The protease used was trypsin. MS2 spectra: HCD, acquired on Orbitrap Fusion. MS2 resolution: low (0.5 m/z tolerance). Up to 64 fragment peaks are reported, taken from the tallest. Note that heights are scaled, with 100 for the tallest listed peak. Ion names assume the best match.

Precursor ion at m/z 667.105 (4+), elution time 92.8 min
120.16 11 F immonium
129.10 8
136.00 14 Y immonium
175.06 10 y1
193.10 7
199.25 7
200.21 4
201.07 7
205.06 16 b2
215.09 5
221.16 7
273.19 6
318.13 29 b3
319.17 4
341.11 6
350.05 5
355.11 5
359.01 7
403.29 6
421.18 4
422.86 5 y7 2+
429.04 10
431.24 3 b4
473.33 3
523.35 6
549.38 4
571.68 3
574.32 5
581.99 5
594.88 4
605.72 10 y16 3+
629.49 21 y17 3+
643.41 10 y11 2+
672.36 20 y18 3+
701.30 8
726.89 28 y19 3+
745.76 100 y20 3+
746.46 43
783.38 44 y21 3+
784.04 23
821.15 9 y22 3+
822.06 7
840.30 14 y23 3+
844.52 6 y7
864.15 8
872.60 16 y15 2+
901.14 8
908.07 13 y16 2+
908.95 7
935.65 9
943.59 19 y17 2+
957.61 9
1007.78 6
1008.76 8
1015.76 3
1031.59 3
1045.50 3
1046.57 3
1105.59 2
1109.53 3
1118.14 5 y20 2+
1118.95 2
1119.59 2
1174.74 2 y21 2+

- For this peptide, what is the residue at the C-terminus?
  Residue: arginine (R).

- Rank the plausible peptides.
    FGLLGYEAATLEDVGREIGLTRER [almost certain]

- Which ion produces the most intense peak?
  The signal at m/z 745.76 is annotated y20 3+: the last 20 residues (GYEAATLEDVGREIGLTRER), charge 3+.

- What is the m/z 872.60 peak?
  The peak at m/z 872.60 belongs to y15 2+, i.e. the last 15 residues (TLEDVGREIGLTRER), charge 2+.

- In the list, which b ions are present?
  b2, b3 and b4.

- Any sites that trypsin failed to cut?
  The chain stayed uncut after R16 and R22, which makes 2.